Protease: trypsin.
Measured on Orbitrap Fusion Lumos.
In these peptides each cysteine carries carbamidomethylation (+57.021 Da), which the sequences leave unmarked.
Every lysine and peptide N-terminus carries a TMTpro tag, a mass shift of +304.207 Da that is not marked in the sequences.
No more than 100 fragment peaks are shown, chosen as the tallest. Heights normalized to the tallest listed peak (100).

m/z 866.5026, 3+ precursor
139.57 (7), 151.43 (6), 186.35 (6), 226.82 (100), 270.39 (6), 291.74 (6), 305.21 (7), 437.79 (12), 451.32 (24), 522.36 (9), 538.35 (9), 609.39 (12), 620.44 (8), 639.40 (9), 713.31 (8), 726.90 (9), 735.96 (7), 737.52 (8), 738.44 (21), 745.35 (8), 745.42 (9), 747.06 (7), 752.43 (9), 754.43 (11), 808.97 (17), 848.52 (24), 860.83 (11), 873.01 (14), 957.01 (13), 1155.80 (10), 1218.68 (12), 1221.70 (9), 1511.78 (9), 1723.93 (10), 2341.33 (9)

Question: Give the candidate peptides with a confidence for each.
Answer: KHPQQEFLQVDTSK, 0.99

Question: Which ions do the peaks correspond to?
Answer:
451.32	y1
808.97	b8²⁺
873.01	b9²⁺
437.79	b2²⁺
754.43	y4
860.83	precursor-NH3³⁺
1723.93	y12
752.43	b7²⁺
639.40	y3
538.35	y2
737.52	b1
305.21	whole tag

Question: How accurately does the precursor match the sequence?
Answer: We calculate m/z 866.5004, so the error is +2.5 ppm.

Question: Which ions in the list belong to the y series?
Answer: y1, y2, y3, y4 and y12.

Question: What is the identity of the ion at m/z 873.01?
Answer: At m/z 873.01: b9²⁺, corresponding to the first 9 residues (KHPQQEFLQ), charge 2+.

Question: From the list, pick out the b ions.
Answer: b1, b2, b7, b8 and b9.